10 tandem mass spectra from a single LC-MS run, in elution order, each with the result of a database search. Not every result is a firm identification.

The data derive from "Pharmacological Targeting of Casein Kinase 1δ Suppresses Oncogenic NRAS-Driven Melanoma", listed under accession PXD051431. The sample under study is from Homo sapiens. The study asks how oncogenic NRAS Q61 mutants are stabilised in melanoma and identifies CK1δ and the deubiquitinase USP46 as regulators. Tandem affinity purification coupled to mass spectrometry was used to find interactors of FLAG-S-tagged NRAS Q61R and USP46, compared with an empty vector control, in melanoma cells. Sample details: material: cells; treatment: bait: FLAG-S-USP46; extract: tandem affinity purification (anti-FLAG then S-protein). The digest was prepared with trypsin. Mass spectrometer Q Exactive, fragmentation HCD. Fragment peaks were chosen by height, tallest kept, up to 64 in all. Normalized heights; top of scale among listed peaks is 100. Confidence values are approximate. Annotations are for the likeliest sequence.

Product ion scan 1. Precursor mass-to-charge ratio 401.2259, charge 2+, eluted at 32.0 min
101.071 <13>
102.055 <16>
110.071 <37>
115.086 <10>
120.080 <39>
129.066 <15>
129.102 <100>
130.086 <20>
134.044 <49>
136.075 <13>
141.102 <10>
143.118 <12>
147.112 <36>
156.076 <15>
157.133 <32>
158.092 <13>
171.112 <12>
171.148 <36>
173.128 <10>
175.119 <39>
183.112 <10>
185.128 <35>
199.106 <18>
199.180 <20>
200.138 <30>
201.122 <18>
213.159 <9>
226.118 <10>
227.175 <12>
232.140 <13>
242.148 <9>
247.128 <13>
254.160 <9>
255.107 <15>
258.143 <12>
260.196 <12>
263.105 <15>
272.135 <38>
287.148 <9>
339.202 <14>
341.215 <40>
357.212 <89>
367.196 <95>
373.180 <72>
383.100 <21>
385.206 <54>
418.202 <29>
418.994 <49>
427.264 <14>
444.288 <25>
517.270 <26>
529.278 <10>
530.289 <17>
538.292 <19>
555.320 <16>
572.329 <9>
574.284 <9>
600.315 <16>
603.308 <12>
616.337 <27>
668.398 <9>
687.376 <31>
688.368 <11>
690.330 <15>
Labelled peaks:
imm(Q) 101.071
y1 134.044
b2-NH3 183.112
b2 200.138
y2 247.128
b4 427.264
b5-NH3 538.292
b5 555.320
Candidate sequences:
  KANLQID: tentative

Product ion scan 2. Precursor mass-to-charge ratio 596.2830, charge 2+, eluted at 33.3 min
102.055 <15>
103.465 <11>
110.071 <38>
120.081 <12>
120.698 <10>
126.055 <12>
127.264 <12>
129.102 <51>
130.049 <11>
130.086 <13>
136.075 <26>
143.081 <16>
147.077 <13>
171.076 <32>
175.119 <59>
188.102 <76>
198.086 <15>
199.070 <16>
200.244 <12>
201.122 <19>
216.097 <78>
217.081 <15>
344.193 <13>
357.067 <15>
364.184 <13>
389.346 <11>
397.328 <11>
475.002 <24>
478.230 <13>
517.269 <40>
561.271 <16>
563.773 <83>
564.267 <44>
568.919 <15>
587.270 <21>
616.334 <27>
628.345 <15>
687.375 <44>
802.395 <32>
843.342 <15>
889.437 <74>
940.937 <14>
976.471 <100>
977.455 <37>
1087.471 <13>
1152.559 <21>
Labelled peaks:
y1 175.119
a2 188.102
b2-H2O 198.086
b2-NH3 199.070
b2 216.097
y6(2+) 344.193
y4 517.269
prec-H2O(2+) 587.270
y5 616.334
y6 687.375
y7 802.395
y8 889.437
y9 976.471
Candidate sequences:
  NTSSDAVNLDR: confident

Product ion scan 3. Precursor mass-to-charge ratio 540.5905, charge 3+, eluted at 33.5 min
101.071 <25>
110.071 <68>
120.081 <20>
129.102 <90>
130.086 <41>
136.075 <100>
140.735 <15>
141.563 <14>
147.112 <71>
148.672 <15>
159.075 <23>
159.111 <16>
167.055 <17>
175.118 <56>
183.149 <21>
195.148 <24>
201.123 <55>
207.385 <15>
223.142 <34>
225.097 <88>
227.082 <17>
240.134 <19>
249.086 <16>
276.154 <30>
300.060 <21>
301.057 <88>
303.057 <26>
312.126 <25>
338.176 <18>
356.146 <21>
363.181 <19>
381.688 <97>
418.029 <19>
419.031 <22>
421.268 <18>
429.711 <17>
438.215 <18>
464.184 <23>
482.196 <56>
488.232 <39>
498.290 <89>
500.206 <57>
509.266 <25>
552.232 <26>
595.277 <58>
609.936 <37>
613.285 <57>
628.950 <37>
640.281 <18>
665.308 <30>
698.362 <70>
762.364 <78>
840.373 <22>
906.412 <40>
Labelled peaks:
imm(H) 110.071
y1-H2O 129.102
y1-NH3 130.086
y1 147.112
int(TG) 159.075
b2 225.097
y2 276.154
b3 312.126
y6(2+) 381.688
b5-H2O 482.196
y4-CH4SO 488.232
b5 500.206
y4 552.232
b6-H2O 595.277
b6 613.285
y5 665.308
y6-CH4SO 698.362
y6 762.364
b9-H2O 840.373
y8 906.412
Candidate sequences:
  SHSSTLTGSPIM[Oxidation]EEK: confident

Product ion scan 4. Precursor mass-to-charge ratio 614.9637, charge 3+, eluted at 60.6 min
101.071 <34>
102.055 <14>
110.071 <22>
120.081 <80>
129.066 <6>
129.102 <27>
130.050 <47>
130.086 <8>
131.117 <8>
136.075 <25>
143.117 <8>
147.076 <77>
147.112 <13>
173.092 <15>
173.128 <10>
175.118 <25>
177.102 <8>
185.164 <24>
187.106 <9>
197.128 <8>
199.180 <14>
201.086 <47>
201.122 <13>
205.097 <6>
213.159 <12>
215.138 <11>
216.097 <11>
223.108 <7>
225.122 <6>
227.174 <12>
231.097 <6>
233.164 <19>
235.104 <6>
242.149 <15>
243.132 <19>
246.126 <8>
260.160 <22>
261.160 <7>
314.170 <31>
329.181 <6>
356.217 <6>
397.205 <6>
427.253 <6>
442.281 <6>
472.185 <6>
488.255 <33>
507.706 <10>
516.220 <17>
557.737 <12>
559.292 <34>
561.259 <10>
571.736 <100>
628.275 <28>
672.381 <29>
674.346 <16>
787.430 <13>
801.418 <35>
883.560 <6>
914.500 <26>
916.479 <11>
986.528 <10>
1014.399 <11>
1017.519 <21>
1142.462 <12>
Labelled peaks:
imm(Q) 101.071
imm(E) 102.055
imm(H) 110.071
imm(F) 120.081
y1-H2O 129.066
y1-NH3 130.050
y1 147.076
y2-H2O 242.149
y2-NH3 243.132
y2 260.160
int(LSQ) 329.181
b8(2+) 472.185
b9(2+) 507.706
b10(2+) 571.736
b11(2+) 628.275
b9 1014.399
b10 1142.462
Candidate sequences:
  M[Oxidation]TSHHFEGAQILSQLQ: fairly confident

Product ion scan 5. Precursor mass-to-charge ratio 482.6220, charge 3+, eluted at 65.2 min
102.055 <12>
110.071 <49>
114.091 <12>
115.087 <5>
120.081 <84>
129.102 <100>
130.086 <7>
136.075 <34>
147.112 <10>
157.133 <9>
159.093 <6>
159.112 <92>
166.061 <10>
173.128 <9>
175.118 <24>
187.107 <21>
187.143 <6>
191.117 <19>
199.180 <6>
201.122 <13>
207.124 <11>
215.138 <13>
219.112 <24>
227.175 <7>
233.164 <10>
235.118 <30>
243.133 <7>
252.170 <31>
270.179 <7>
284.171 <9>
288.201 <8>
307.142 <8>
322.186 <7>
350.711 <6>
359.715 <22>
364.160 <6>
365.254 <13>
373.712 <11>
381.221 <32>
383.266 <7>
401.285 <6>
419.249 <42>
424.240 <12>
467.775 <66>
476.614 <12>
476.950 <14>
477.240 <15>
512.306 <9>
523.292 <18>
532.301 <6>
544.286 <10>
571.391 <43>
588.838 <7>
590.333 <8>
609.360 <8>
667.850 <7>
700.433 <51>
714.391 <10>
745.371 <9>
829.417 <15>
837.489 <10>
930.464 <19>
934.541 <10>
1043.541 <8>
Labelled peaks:
imm(E) 102.055
imm(H) 110.071
a1 114.091
y1 175.118
b2-H2O 252.170
b2 270.179
y2 288.201
int(EPH) 364.160
b3-H2O 365.254
b6(2+) 373.712
b3 383.266
y3 401.285
y7(2+) 419.249
y8(2+) 467.775
prec-H2O(3+) 476.614
prec-H2O(3+) M+1 476.950
b4 512.306
y9(2+) 532.301
y5 571.391
y10(2+) 588.838
b5 609.360
y6 700.433
y7 837.489
y8 934.541
Candidate sequences:
  [Formyl]-LKLEPHEGLLLR: fairly confident

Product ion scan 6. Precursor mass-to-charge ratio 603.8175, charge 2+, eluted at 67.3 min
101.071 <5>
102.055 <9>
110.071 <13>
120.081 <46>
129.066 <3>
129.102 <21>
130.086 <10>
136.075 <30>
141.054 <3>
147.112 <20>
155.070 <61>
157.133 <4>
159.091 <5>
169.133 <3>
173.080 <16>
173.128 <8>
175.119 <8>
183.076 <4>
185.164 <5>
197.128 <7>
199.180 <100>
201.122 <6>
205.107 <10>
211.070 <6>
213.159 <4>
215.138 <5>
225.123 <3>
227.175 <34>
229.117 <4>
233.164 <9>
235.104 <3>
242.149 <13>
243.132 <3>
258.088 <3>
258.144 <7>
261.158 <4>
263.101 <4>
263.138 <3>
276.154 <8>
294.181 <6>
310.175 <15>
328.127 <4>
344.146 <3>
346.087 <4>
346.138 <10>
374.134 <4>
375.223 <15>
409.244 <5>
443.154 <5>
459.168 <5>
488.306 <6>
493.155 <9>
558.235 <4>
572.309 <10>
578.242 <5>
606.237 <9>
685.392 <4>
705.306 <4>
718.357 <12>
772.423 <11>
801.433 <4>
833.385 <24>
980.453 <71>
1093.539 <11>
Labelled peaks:
imm(E) 102.055
imm(F) 120.081
y1-H2O 129.102
y1-NH3 130.086
y1 147.112
int(IV-CO) 185.164
a2 199.180
int(DI-CO) 201.122
int(IV) 213.159
b2 227.175
int(DI) 229.117
int(LF-CO) 233.164
y2-H2O 258.144
int(LF) 261.158
int(FD) 263.101
y2 276.154
int(DDI) 344.146
int(DDD) 346.087
y3 375.223
int(DDDI) 459.168
y4 488.306
int(FDDD) 493.155
y6 718.357
y7 833.385
y8 980.453
y9 1093.539
Candidate sequences:
  LLFDDDIVEK: confident

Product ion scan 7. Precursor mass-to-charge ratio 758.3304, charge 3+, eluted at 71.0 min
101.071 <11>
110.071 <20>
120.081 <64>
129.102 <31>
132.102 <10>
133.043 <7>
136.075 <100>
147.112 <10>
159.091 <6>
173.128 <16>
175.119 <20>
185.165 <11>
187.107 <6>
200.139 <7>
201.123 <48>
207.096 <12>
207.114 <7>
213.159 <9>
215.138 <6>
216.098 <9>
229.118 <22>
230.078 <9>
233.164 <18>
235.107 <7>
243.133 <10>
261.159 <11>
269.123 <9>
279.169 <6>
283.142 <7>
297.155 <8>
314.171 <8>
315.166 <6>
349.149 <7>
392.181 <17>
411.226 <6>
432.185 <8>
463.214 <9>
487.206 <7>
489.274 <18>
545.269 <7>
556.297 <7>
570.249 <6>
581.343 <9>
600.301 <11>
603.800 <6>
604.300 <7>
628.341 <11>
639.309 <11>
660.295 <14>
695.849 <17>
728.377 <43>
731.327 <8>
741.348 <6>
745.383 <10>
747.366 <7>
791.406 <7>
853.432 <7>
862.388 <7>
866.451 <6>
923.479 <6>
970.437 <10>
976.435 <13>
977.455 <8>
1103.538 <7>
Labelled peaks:
imm(Q) 101.071
imm(H) 110.071
imm(F) 120.081
y1 132.102
imm(Y) 136.075
b4-H2O(2+) 235.107
y2-H2O 261.159
y2 279.169
b4 487.206
y4 545.269
b9(2+) 570.249
b5 600.301
y6 731.327
b6 747.366
b7 862.388
y8-NH3 970.437
b8 976.435
Candidate sequences:
  KENDLFDNYM[Oxidation]QQDAHEFL: fairly confident

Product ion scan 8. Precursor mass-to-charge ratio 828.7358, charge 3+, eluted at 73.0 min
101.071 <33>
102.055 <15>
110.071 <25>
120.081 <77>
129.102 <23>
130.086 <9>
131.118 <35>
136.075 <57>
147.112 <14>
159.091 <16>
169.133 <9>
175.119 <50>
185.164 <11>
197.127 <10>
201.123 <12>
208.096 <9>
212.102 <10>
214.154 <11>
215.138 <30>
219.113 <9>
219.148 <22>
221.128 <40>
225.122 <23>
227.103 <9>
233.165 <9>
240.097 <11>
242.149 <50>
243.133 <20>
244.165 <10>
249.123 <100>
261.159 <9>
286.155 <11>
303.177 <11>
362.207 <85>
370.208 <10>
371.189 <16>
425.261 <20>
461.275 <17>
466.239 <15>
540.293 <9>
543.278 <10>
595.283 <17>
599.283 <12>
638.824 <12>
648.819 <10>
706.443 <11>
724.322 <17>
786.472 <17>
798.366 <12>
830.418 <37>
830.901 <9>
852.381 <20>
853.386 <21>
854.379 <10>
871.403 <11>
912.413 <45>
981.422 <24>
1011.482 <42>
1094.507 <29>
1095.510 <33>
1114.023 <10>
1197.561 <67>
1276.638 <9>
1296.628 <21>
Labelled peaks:
imm(Q) 101.071
imm(E) 102.055
imm(H) 110.071
imm(F) 120.081
imm(Y) 136.075
y1 175.119
a2 214.154
b2-NH3 225.122
b2 242.149
y2 303.177
b3 370.208
int(LEQ) 371.189
y3 466.239
y4 595.283
y5 724.322
y6 852.381
y6 M+1 853.386
y7 981.422
y8 1094.507
y8 M+1 1095.510
Candidate sequences:
  LQQLFNHTM[Oxidation]FILEQEEYQR selected as M+1: tentative
  LQQ[Deamidated]LFNHTM[Oxidation]FILEQEEYQR: doubtful
  LQQLFN[Deamidated]HTM[Oxidation]FILEQEEYQR: doubtful

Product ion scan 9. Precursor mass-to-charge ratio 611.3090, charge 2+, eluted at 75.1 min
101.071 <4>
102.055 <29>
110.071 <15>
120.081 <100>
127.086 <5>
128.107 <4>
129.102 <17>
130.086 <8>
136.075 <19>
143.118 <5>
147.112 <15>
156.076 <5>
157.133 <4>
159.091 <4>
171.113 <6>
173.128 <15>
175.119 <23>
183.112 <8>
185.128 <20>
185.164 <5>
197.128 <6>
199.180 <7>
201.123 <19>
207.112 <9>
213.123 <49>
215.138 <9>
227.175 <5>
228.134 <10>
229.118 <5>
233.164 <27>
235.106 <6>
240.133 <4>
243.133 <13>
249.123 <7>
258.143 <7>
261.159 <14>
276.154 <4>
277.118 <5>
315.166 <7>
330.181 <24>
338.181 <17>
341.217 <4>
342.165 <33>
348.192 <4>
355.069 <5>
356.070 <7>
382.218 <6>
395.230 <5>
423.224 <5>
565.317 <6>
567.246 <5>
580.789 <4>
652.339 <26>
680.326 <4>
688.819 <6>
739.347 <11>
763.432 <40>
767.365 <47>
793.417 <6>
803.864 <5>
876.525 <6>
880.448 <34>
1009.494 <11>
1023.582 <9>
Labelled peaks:
imm(E) 102.055
imm(Y) 136.075
y1 175.119
a2 185.128
b2 213.123
int(SNL) 315.166
y2 338.181
b3 342.165
y5 652.339
y6 767.365
y7 880.448
y8 1009.494
Candidate sequences:
  [Formyl]-ALELDSNLYR: fairly confident

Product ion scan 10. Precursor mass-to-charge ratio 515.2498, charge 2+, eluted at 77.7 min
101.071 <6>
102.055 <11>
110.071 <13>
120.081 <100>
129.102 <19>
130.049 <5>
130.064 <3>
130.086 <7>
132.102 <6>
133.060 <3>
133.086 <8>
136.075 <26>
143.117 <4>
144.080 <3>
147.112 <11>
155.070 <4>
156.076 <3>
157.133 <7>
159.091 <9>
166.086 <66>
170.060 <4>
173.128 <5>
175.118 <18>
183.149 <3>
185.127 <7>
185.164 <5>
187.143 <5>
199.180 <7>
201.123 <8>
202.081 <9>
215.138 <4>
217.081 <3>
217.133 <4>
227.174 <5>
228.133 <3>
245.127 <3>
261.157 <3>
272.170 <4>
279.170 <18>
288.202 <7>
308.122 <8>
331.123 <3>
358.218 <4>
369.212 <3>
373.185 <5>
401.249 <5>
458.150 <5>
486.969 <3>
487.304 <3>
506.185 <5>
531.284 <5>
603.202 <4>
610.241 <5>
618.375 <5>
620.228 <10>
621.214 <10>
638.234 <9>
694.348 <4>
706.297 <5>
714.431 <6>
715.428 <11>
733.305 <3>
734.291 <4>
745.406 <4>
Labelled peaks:
imm(E) 102.055
imm(F) 120.081
imm(Y) 136.075
y1 166.086
int(IL-CO) 199.180
b2 202.081
int(SE) 217.081
int(IL) 227.174
y2-H2O 261.157
y2 279.170
int(SGY) 308.122
b3 331.123
b5-NH3 458.150
a6 610.241
b6-H2O 620.228
b6-NH3 621.214
b6 638.234
b7-H2O 733.305
b7-NH3 734.291
Candidate sequences:
  NSESGYILF: confident